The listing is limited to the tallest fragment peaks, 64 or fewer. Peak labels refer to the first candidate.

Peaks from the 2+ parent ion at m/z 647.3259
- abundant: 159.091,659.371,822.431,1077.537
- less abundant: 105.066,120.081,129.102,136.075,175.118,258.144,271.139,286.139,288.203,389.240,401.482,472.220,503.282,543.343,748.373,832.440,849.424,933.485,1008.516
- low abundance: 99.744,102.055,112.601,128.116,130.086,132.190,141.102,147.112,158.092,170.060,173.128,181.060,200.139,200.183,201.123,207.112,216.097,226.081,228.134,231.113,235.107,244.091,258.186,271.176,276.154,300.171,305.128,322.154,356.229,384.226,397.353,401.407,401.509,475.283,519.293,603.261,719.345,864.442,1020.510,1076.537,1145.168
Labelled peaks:
102.055	Imm-E
129.102	y1-18
130.086	y1-17
136.075	Imm-Y
147.112	y1
159.091	Imm-W
200.139	internal NI-28
228.134	internal NI
258.144	a3
271.139	internal GVN
276.154	y2
286.139	b3
300.171	internal IW
384.226	internal GVNI
389.240	y3
472.220	b4
503.282	y4
659.371	y6
822.431	y7
1008.516	y8
Best match: GDIWYGVNIEK
Confidence: firm
Molecular formula: C60H88N14O18 | Theoretical neutral mass: 1292.6401 Da | Error: -2.2 ppm | Cleavages seen: 7 of 10 | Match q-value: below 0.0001 | Source protein: T-complex protein 1 subunit eta (A0A3Q0KPW4) | Position in protein: 472-482

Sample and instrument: The biological source of the sample is Schistosoma mansoni. Sample conditions: material: esophageal fragment of adult worm; time: adult, 45 days after mouse infection. Cleaved with trypsin. Instrument of acquisition: Q Exactive HF.